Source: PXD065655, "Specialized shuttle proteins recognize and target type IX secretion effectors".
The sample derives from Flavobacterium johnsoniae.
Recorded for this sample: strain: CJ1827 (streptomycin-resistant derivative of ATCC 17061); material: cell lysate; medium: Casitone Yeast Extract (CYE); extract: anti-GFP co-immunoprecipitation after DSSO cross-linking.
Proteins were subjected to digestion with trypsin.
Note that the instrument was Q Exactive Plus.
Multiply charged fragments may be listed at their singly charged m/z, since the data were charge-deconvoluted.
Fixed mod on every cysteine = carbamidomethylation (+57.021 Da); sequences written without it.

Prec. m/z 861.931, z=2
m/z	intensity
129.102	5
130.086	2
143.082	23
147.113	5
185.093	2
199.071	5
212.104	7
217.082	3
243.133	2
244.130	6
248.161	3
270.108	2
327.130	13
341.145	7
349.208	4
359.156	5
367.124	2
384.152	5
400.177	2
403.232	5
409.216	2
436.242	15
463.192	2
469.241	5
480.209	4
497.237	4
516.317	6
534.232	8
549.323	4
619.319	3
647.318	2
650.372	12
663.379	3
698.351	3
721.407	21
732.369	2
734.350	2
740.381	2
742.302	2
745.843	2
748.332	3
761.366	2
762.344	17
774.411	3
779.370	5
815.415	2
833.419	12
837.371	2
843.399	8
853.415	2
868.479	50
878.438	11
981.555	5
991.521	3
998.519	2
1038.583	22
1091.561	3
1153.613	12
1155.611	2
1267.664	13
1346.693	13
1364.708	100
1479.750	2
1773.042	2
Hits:
1. AATDPNDGIFATISTTK, probability 99%
Explained intensity: 73%; Cleavages seen: 15 of 16; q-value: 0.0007; Measured neutral mass: 1721.847 Da; Termini: one end was not made by the enzyme
Peaks accounted for: 129.102 = y1-H2O; 130.086 = y1-NH3; 143.082 = b2; 147.113 = y1; 199.071 = int. TD-H2O; 212.104 = int. PN; 217.082 = int. TD; 244.130 = b3; 248.161 = y2; 327.130 = int. DPN; 341.145 = b4-H2O; 349.208 = y3; 359.156 = b4; 384.152 = int. PNDG; 436.242 = y4; 497.237 = int. PNDGI; 549.323 = y5; 650.372 = y6; 721.407 = y7; 742.302 = b8; 837.371 = b9-H2O; 853.415 = parent-NH3++; 868.479 = y8; 981.555 = y9; 1038.583 = y10; 1153.613 = y11; 1267.664 = y12; 1346.693 = y13-H2O; 1364.708 = y13; 1479.750 = y14